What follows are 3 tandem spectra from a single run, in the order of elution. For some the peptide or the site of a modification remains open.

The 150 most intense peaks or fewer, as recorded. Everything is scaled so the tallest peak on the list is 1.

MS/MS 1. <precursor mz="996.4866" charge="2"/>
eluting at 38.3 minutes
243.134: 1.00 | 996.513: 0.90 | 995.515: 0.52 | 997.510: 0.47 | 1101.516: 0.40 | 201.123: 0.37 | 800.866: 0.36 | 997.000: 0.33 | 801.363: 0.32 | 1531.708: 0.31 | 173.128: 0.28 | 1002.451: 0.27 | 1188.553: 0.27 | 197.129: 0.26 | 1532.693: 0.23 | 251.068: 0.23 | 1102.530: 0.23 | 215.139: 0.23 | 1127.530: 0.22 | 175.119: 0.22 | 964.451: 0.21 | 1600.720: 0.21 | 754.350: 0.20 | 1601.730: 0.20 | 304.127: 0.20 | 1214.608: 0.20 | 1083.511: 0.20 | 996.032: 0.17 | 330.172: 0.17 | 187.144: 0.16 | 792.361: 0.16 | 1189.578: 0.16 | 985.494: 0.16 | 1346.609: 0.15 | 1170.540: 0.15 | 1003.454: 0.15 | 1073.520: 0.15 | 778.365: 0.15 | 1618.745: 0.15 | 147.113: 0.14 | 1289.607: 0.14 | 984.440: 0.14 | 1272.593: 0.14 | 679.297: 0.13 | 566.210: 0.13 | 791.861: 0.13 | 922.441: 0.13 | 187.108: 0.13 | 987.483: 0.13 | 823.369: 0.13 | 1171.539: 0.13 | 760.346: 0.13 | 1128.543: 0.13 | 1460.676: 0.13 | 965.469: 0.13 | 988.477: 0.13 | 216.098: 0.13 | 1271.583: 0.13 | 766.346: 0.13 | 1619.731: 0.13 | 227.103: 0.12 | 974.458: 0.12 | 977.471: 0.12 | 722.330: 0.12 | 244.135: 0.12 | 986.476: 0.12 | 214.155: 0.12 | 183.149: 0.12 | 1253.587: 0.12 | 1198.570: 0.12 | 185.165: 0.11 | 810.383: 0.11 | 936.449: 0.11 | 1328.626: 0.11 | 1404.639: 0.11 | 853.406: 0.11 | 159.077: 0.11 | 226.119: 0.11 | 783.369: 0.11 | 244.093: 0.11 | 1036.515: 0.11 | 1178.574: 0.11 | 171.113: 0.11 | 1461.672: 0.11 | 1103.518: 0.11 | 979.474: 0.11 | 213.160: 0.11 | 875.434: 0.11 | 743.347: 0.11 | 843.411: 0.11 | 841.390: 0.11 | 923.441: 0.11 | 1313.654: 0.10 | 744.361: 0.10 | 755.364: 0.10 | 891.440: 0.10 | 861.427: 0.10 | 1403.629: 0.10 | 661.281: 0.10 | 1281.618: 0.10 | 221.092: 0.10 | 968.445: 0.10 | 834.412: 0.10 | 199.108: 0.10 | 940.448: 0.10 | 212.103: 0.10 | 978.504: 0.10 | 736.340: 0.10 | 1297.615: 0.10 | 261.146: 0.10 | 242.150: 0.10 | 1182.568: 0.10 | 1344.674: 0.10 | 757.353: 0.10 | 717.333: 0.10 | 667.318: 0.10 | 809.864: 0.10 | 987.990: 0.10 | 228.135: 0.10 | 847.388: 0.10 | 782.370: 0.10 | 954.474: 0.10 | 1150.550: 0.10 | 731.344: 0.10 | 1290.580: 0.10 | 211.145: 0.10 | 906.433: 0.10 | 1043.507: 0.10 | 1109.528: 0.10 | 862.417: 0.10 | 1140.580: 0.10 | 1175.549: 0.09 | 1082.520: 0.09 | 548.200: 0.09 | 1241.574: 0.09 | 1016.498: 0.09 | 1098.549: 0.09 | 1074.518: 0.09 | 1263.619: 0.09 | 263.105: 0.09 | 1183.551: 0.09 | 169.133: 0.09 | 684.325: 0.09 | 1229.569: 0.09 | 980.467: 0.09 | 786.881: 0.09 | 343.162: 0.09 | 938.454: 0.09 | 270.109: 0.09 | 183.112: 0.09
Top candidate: YGTEDLVSHVSTGGGASLEL, probability 99%
Calculated monoisotopic mass: 1990.9484 Da
Bonds covered: 14 of 19
From protein: Phosphoglycerate kinase (PMEA_00005683, A0AAU9WH11)
Residues the ladder does not order: Y1-G2, T3-D5, S8-H9, E19-L20
What each peak is: 216.10 TGG internal; 221.09 b2; 243.13 y2-H2O; 244.14 y2-H2O isotope; 261.15 y2; 304.13 b3-H2O; 548.20 b5-H2O; 566.21 b5; 661.28 b6-H2O; 679.30 b6; 757.35 b16-H2O^2; 760.35 b7-H2O; 766.35 b16^2; 778.37 b7; 800.87 b17-H2O^2; 801.36 b17-H2O^2 isotope; 809.86 b17^2; 847.39 b8-H2O; 891.44 y10; 974.46 a9; 984.44 b9-H2O; 987.48 p-H2O^2; 987.99 p-H2O^2 isotope; 1002.45 b9; 1003.45 b9 isotope; 1073.52 a10; 1074.52 a10 isotope; 1083.51 b10-H2O; 1101.52 b10; 1170.54 b11-H2O; 1171.54 b11-H2O isotope; 1188.55 b11; 1214.61 y13; 1271.58 b12-H2O; 1272.59 b12-H2O isotope; 1289.61 b12; 1313.65 y14; 1328.63 b13-H2O; 1346.61 b13; 1403.63 b14; 1404.64 b14 isotope; 1460.68 b15; 1461.67 b15 isotope; 1531.71 b16; 1600.72 b17-H2O; 1601.73 b17-H2O isotope; 1618.75 b17

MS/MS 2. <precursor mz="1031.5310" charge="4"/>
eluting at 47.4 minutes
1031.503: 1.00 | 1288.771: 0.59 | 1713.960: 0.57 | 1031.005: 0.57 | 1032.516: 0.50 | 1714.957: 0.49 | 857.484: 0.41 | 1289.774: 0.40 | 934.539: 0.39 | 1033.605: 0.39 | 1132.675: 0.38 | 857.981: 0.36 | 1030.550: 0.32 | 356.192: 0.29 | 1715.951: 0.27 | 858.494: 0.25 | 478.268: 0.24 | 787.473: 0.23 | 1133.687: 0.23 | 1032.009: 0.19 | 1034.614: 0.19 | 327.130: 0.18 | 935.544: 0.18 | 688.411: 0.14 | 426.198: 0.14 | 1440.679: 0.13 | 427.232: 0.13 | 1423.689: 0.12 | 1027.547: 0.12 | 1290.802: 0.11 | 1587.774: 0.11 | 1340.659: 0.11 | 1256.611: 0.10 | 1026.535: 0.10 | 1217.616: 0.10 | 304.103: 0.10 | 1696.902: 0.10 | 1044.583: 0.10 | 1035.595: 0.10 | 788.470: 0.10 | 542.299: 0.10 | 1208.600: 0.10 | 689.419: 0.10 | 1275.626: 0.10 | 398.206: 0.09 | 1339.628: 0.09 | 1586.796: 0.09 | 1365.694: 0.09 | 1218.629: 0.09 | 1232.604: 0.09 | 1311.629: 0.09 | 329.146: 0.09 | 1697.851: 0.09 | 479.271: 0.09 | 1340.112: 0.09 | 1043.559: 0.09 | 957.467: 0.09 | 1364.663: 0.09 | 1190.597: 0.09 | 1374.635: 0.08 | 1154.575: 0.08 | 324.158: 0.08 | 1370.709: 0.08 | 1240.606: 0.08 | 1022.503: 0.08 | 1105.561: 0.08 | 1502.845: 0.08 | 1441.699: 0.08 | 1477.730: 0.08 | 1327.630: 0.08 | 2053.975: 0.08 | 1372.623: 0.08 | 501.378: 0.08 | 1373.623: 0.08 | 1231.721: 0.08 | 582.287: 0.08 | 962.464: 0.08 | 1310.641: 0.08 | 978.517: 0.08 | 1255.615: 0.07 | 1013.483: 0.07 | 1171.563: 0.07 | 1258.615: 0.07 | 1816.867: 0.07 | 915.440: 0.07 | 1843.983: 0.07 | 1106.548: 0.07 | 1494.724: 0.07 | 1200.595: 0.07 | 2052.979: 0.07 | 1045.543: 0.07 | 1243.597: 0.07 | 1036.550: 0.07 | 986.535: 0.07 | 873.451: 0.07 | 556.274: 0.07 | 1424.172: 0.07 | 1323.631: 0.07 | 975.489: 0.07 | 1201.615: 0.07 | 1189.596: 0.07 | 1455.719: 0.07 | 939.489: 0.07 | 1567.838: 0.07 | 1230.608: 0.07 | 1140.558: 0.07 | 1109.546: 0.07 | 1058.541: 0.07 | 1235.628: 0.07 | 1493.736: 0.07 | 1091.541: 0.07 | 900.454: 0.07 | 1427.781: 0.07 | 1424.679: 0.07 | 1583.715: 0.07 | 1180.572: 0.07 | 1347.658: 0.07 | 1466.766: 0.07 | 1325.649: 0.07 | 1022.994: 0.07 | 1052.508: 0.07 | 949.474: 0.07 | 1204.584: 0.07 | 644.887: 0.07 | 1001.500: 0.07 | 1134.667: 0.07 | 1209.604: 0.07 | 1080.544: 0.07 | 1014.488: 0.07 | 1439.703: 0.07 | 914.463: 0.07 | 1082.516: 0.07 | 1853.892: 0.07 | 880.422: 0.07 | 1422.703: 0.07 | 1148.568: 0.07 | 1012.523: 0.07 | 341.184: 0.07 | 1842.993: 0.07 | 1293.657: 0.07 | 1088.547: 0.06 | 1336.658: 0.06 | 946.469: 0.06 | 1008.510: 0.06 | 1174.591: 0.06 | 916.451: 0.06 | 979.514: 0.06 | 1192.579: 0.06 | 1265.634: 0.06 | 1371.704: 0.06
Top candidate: NIQAEEMVEFSSGLKGM(ox)ALNLEPDNVGVVVFGNDKLIK via the M+2 peak, probability 60%; alternatively NIQAEEM(ox)VEFSSGLKGMALNLEPDNVGVVVFGNDKLIK via the M+2 peak, probability 30%; alternatively anything else, probability 10%
From protein: ATP synthase subunit alpha (PMEA_00011103, A0AAU9VMV7)
What each peak is for the first candidate: 327.13 PDN internal; 329.15 QAE internal; 356.19 b3; 426.20 PDNV internal; 427.23 b4; 501.38 y4; 556.27 b5; 582.29 PDNVGV internal; 644.89 y12^2; 787.47 y7; 788.47 y7 isotope; 857.48 y16^2; 857.98 y16^2 isotope; 915.44 b8; 916.45 b8 isotope; 934.54 y8; 935.54 y8 isotope; 1026.54 y29^3; 1033.61 y9; 1034.61 y9 isotope; 1132.68 y10; 1133.69 y10 isotope; 1204.58 b22^2; 1288.77 y12; 1289.77 y12 isotope; 1310.64 b24^2; 1325.65 b37^3; 1696.90 y16-NH3; 1713.96 y16; 1714.96 y16 isotope; 1715.95 y16 2nd isotope; 1842.99 y17; 1843.98 y17 isotope

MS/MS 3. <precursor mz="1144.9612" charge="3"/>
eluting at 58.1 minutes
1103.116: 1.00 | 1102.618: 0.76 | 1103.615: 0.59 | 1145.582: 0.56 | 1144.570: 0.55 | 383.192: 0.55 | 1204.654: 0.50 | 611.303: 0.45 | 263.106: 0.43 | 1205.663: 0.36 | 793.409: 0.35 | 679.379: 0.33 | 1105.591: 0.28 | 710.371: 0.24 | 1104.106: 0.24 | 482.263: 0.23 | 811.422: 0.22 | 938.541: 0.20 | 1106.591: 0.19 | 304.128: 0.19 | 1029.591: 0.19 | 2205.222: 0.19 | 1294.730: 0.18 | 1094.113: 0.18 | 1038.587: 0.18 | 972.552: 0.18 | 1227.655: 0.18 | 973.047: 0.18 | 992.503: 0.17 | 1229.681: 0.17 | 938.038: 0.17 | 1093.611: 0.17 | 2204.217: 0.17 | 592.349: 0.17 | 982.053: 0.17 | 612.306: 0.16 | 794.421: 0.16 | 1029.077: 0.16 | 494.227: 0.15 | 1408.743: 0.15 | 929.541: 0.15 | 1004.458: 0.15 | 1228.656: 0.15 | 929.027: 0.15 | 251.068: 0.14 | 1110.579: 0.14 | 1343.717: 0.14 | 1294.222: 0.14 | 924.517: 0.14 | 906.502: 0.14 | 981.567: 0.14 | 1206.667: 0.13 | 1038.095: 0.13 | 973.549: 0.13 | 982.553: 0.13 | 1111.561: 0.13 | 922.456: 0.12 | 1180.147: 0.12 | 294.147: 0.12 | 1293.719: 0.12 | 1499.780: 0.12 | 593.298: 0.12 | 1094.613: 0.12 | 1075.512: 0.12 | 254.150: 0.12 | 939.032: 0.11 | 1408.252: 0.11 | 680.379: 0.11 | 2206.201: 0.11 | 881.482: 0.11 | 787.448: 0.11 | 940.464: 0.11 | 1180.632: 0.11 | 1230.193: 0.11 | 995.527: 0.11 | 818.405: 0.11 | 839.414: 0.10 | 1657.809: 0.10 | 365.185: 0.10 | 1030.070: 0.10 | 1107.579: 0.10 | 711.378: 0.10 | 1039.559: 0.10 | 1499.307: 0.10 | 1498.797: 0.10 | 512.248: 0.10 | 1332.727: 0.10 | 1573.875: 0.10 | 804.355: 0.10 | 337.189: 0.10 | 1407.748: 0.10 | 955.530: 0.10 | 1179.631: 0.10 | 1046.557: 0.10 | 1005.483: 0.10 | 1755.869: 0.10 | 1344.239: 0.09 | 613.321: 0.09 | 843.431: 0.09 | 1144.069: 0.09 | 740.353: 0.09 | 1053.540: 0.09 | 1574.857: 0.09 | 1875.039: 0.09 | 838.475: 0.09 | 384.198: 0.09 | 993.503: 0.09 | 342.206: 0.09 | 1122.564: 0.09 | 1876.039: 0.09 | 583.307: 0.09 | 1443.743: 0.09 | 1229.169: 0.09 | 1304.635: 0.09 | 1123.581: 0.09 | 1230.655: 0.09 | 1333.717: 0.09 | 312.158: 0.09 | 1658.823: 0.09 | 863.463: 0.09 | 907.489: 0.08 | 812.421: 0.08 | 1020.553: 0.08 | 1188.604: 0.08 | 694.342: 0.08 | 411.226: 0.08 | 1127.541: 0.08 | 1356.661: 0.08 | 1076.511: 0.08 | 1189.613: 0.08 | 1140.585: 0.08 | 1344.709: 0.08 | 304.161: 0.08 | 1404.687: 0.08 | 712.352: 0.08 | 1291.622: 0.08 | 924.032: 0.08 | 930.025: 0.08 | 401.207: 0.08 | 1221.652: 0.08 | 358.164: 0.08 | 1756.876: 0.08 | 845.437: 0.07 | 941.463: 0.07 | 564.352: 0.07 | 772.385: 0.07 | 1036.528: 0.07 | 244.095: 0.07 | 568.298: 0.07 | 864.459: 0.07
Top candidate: LIDLHSPSEIVKQITSISIEPGVEVEVTIADV via the M+2 peak, probability 99%
Calculated monoisotopic mass: 3429.8494 Da
Bonds covered: 18 of 31
From protein: Small ribosomal subunit protein uS10 (pdam_00006612, A0A3M6T8Q2)
Residues the ladder does not order: I2-D3, L4-H5, P7-S8, Q13-I14, T15-S16, P21-G22, V23-E24, V25-E26, V27-V32
What each peak is: 254.15 PGV internal; 342.21 b3; 358.16 EVE internal; 383.19 EPGV internal; 384.20 EPGV internal isotope; 401.21 TIAD internal; 482.26 PGVEV internal; 564.35 a5; 592.35 b5; 611.30 PGVEVE internal; 612.31 PGVEVE internal isotope; 679.38 b6; 680.38 b6 isotope; 787.45 b14^2; 845.44 b8-H2O; 863.46 b8; 864.46 b8 isotope; 881.48 b16^2; 929.03 b17-H2O^2; 938.04 b17^2; 938.54 b17^2 isotope; 972.55 b18-H2O^2; 973.05 b18-H2O^2 isotope; 973.55 b18-H2O^2 2nd isotope; 981.57 b18^2; 992.50 b9; 993.50 b9 isotope; 1029.08 b19-H2O^2; 1029.59 b19-NH3^2; 1038.10 b19^2; 1093.61 b20-H2O^2; 1094.11 b20-H2O^2 isotope; 1094.61 b20-H2O^2 2nd isotope; 1102.62 b20^2; 1103.12 b20^2 isotope; 1103.62 b20^2 2nd isotope; 1105.59 b10; 1106.59 y31^3; 1179.63 b22^2; 1204.65 b11; 1205.66 b11 isotope; 1206.67 b11 2nd isotope; 1227.66 y12; 1228.66 y12 isotope; 1293.72 b24^2; 1294.22 b24^2 isotope; 1294.73 b24^2 2nd isotope; 1332.73 b12; 1407.75 b26^2; 1408.25 b26^2 isotope; 1408.74 b26^2 2nd isotope; 1498.80 b28-H2O^2; 1499.31 b28-H2O^2 isotope; 1573.88 b14; 1875.04 b17; 1876.04 b17 isotope; 2204.22 b20; 2205.22 b20 isotope

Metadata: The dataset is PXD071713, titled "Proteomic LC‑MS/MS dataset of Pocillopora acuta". This one is from Pocillopora acuta. The study asks which coral proteins change at the onset of metamorphosis, from swimming planula to the metamorphosis-committed settler (stage 4). Pools of larvae from distinct brooding Pocillopora acuta parent colonies were sampled at both stages to consider maternal carry-over effects. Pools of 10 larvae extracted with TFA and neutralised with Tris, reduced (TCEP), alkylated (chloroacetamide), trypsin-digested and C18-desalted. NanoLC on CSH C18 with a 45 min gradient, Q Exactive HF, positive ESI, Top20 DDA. The proteins were cleaved with trypsin. Acquired on Q Exactive HF with HCD.